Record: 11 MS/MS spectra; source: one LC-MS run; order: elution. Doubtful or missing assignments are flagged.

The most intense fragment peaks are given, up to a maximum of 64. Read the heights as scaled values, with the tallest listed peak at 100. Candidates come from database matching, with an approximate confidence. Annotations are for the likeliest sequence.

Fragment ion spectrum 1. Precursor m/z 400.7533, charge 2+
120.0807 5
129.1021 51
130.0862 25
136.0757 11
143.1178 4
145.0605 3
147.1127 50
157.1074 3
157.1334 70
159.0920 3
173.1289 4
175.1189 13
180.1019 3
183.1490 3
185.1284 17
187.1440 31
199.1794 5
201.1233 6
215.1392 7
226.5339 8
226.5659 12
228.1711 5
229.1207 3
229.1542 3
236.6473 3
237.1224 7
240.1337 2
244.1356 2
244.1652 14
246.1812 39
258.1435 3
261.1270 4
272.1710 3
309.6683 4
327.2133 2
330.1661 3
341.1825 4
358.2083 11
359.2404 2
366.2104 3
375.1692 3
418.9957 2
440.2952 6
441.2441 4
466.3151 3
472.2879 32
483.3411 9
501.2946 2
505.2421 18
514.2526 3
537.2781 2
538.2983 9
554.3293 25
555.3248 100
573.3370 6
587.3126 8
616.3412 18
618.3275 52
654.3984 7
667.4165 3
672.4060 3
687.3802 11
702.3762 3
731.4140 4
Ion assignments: 147.1127 y1 | 246.1812 y2 | 327.2133 b3 | 440.2952 b4 | 555.3248 b5 | 654.3984 b6 | 129.1021 y1-H2O | 130.0862 y1-NH3 | 228.1711 y2-H2O | 229.1542 y2-NH3 | 538.2983 b5-NH3
Putative IDs:
#1 RIGLDVK - 35%
#2 RLGLDVK - 15%

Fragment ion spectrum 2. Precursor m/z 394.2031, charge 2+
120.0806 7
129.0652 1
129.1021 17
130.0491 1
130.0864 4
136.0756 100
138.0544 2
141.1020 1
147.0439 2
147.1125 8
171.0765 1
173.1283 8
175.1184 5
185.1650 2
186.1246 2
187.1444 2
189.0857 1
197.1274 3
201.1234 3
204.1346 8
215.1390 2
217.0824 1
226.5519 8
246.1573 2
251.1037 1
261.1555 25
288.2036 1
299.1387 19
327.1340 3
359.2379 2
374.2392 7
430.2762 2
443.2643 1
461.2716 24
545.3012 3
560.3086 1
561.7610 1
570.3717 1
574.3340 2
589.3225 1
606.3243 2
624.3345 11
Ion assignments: 147.1125 y1 | 204.1346 y2 | 261.1555 y3 | 374.2392 y4 | 461.2716 y5 | 624.3345 y6 | 327.1340 b2 | 129.1021 y1-H2O | 130.0864 y1-NH3 | 186.1246 y2-H2O | 443.2643 y5-H2O | 606.3243 y6-H2O | 299.1387 a2 | 173.1283 internal-SI-CO | 201.1234 internal-SI | 251.1037 internal-YS | 136.0756 imm(Y)
Putative IDs:
#1 YYSIGGK - 98%
Modified residues: none; Elemental formula: C37H54N8O11; Taxon: Fervidobacterium changbaicum; Order not shown by the fragments: none

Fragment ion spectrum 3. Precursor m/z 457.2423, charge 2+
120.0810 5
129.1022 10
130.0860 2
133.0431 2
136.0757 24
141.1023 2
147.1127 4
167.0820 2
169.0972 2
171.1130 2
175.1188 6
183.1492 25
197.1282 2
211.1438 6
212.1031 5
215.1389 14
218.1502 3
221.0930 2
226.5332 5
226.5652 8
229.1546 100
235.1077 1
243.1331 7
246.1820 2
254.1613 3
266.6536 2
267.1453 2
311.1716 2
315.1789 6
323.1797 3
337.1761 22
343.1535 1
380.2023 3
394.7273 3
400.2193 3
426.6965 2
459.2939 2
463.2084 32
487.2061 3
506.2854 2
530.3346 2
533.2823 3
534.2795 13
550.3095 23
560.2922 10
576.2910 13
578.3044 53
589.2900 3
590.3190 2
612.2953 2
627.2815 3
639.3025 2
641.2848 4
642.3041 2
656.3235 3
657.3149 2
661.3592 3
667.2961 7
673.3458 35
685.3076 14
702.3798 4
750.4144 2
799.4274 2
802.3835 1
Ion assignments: 147.1127 y1 | 218.1502 y2 | 459.2939 y5 | 530.3346 y6 | 750.4144 y8 | 221.0930 b2 | 129.1022 y1-H2O | 130.0860 y1-NH3 | 136.0757 imm(Y)
Putative IDs:
#1 YGYAAAVAK - 85%
Modified residues: none; Elemental formula: C43H64N10O12; Taxon: Fervidobacterium changbaicum; Order not shown by the fragments: A5-V7

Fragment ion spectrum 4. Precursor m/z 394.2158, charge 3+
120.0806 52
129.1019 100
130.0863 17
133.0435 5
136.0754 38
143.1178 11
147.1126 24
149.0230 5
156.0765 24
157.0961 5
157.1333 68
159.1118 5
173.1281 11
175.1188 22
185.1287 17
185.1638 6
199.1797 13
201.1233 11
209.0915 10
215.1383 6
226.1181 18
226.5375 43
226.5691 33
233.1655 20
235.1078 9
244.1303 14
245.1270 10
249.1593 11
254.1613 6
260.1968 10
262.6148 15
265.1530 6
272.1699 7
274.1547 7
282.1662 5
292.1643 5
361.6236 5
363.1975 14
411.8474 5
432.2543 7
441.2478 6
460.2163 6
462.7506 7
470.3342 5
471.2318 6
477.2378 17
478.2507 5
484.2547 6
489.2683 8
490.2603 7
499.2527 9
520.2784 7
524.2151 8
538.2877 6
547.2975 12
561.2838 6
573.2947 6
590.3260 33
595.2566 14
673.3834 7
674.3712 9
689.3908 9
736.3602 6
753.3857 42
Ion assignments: 175.1188 y1 | 363.1975 y3 | 477.2378 y4 | 590.3260 y5 | 753.3857 y6 | 441.2478 y7^2+ | 185.1287 b2 | 245.1270 y2-NH3 | 460.2163 y4-NH3 | 736.3602 y6-NH3 | 573.2947 b5-H2O | 157.1333 a2 | 520.2784 internal-LDKY | 136.0754 imm(Y)
Putative IDs:
#1 ALDKYLNTSR - 98%
Modified residues: none; Elemental formula: C51H85N15O17; Taxon: Fervidobacterium changbaicum; Order not shown by the fragments: A1-L2, T8-S9

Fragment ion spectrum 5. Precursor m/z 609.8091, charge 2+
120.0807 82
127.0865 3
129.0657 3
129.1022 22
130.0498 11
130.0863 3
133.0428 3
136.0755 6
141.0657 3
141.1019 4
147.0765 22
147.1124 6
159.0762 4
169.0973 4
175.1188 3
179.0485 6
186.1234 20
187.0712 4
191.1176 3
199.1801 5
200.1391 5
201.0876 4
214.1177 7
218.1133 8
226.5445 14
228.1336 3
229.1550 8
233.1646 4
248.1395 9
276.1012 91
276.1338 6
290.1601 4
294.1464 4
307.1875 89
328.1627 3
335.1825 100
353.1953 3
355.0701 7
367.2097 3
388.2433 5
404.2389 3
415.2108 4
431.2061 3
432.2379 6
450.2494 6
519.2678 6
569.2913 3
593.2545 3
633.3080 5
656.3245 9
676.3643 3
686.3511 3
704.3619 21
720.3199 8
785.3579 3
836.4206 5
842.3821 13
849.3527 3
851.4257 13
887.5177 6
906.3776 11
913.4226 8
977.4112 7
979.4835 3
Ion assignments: none
Putative IDs: unidentified

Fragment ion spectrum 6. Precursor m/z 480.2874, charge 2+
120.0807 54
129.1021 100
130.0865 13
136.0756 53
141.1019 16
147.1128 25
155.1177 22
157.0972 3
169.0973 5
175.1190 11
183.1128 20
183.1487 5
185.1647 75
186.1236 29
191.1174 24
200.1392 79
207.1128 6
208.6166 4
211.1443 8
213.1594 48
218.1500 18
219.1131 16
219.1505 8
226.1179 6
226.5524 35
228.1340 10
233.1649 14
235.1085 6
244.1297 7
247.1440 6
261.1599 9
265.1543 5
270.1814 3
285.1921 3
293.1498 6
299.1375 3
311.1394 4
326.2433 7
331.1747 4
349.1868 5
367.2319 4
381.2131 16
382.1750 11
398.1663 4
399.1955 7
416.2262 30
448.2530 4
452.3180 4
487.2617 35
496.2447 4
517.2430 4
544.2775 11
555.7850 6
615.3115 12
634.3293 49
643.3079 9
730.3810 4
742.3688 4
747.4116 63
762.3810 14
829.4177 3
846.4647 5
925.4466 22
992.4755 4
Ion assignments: 175.1190 y1 | 416.2262 y4 | 208.6166 y4^2+ | 487.2617 y5 | 634.3293 y6 | 747.4116 y7 | 213.1594 b2 | 326.2433 b3 | 399.1955 y4-NH3 | 730.3810 y7-NH3 | 185.1647 a2 | 120.0807 imm(F)
Putative IDs:
#1 LVLFAPSGR - 85%
Modified residues: none; Elemental formula: C45H74N12O11; Taxon: Fervidobacterium changbaicum; Order not shown by the fragments: L1-V2, P6-G8
Another precursor seems to contribute: NIVGKYFAYYAK, 3+, precursor 479.59. Ions: 147.1128 y1 | 218.1500 y2 | 228.1340 b2 | 381.2131 y3 | 544.2775 y4 | 615.3115 y5 | 762.3810 y6 | 925.4466 y7

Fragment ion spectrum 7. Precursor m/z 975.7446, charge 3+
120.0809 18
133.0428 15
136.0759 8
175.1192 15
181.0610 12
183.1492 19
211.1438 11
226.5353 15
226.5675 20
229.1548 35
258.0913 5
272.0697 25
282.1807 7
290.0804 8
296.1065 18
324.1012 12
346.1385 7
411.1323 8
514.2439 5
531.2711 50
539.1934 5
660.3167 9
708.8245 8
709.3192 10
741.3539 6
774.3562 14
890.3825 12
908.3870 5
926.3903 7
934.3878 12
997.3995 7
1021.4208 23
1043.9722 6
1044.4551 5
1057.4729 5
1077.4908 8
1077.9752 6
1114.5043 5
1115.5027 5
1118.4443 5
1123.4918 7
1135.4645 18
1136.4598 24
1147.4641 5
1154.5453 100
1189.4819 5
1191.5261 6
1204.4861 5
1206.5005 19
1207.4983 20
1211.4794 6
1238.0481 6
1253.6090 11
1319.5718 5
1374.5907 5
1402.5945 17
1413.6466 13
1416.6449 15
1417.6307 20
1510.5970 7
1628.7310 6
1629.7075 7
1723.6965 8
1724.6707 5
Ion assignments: none
Putative IDs: no peptide assigned

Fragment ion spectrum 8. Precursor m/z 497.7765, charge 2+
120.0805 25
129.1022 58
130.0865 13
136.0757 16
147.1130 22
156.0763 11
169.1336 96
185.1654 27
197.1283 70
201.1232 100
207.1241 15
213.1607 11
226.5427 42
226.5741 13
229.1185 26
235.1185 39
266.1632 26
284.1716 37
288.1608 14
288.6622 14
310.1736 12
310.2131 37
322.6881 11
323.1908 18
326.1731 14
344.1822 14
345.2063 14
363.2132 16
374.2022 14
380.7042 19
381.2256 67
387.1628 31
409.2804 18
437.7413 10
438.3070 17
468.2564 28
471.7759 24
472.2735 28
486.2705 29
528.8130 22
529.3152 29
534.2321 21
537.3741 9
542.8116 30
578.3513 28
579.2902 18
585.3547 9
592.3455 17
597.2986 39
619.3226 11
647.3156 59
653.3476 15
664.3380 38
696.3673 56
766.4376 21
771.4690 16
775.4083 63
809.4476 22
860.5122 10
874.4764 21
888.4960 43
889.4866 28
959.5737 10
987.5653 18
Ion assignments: 147.1130 y1 | 310.1736 y2 | 653.3476 y5 | 766.4376 y6 | 229.1185 b2 | 129.1022 y1-H2O | 130.0865 y1-NH3 | 201.1232 a2 | 136.0757 imm(Y)
Putative IDs:
#1 DLIETLYK - 50%

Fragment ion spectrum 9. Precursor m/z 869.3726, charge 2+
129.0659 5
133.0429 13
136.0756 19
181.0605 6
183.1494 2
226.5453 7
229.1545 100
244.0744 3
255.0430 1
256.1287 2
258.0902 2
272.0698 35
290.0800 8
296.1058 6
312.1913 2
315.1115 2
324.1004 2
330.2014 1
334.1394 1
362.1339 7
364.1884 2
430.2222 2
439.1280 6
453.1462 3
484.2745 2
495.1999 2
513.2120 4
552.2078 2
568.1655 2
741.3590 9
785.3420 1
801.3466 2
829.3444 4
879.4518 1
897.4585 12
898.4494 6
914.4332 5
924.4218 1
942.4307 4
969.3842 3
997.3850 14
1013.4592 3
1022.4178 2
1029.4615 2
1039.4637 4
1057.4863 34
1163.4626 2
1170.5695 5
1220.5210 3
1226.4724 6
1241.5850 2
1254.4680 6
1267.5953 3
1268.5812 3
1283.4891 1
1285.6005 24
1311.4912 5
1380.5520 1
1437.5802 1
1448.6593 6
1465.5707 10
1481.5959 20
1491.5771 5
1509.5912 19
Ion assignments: none
Putative IDs: unassigned

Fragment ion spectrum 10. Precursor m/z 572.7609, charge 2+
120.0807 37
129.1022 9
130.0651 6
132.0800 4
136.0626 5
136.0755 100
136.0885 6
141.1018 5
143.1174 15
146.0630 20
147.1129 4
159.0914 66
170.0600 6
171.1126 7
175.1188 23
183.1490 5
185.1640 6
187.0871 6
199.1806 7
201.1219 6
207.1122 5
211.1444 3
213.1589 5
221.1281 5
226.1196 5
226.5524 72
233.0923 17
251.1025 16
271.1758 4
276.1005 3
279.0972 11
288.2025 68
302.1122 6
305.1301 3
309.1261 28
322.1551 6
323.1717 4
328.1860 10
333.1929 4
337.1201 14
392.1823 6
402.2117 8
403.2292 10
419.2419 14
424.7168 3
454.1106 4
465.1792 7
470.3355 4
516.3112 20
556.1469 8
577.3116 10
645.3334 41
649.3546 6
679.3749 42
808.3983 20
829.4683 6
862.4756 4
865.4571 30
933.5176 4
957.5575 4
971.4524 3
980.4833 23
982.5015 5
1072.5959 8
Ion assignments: none
Putative IDs: none found
Part of the spectrum fits: YDWYLDLR, 2+, precursor 572.28. Ions: 175.1188 y1 | 279.0972 b2 | 288.2025 y2 | 403.2292 y3 | 465.1792 b3 | 516.3112 y4 | 679.3749 y5 | 865.4571 y6 | 980.4833 y7

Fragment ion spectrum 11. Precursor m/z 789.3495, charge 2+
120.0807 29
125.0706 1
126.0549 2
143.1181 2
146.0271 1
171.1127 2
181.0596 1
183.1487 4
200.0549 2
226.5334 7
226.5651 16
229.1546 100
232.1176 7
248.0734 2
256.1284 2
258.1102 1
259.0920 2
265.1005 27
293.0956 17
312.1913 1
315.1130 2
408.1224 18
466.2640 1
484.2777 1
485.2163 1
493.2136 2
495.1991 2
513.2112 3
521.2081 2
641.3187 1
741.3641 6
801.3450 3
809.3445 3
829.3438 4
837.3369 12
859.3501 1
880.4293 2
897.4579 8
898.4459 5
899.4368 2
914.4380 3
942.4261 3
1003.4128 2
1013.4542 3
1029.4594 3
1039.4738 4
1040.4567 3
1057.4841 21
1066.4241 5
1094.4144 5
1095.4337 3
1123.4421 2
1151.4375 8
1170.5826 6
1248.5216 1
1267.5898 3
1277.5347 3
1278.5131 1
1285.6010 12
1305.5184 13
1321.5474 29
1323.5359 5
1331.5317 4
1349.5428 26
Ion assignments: none
Putative IDs: no reliable match

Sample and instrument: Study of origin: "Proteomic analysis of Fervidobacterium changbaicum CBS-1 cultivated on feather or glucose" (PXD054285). Sample from Fervidobacterium changbaicum. Bead-beating protein extraction, short SDS-PAGE migration, single band excision, cysteine alkylation, trypsin digestion; Exploris 480 data-dependent acquisition, label-free spectral counting. The sample: strain: CBS-1; genome: CP026721. The proteins underwent trypsin digestion. Source instrument: Orbitrap Exploris 480.